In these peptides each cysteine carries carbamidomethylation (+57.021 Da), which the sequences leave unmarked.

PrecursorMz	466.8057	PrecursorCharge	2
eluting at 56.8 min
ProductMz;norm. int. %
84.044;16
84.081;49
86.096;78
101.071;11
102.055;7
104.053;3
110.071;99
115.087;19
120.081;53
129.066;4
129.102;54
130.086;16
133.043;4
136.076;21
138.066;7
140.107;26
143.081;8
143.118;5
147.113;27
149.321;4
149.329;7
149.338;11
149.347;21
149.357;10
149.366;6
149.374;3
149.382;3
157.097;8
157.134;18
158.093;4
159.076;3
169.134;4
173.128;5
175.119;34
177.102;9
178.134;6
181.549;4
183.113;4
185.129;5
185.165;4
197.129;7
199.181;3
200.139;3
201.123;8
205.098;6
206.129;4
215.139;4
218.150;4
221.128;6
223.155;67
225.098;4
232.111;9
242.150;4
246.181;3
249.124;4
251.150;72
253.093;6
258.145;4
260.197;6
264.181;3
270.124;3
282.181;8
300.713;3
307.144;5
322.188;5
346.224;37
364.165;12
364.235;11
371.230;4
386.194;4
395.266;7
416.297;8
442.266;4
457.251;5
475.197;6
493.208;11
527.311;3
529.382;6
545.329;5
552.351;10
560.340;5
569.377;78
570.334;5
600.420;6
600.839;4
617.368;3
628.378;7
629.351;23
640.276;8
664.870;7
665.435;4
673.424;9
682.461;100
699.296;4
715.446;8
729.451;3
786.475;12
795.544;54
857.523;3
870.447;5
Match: HLLPK(prop)IR
Confidence: likely
What each peak is: 86.10 is L/I immonium; 110.07 is H immonium; 158.09 is y(1)-NH3; 175.12 is y(1); 223.16 is a(2); 251.15 is b(2); 282.18 is internal-PK(prop); 346.22 is b(3)-H2O; 364.24 is b(3); 395.27 is internal-LPK(prop); 552.35 is y(4)-NH3; 569.38 is y(4); 628.38 is b(5)-NH3; 665.44 is y(5)-NH3; 682.46 is y(5); 795.54 is y(6)

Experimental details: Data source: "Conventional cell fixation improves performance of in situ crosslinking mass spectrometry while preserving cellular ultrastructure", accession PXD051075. Species in the dataset: Escherichia coli and Homo sapiens. The sample: strain: A549; material: cells; treatment: 4% formaldehyde fixation; dose: 1 mM labeling reagent; time: 30 min labeling; medium: Ham's F-12K with 10% FBS. The proteins underwent trypsin digestion. MS instrument: Orbitrap Eclipse | fragmentation: HCD.